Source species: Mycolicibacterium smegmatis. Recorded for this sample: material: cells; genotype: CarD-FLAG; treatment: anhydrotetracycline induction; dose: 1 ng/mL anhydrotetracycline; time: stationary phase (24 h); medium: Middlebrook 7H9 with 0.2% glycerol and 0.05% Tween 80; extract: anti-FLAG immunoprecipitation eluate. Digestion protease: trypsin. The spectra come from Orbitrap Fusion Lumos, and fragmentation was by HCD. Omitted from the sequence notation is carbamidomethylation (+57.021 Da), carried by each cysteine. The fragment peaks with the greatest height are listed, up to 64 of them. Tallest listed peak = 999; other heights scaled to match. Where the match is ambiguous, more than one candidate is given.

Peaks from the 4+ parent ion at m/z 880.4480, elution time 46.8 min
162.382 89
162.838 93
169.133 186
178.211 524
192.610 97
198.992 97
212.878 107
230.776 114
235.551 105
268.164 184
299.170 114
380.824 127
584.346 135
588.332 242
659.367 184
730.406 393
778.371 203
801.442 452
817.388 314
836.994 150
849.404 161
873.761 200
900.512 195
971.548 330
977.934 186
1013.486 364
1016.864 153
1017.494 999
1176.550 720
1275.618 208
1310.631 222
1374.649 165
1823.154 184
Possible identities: {"AGVAVFAPHPGTAPGAHETEGAGPGDPVAVAAAGLAEAK": "60%"}
Annotated peaks:
int PVA: 268.164
b4: 299.170
y6: 588.332
y7: 659.367
y8: 730.406
y9: 801.442
b29^3: 873.761
y10: 900.512
y11: 971.548
b22^2: 1013.486
b26^2: 1176.550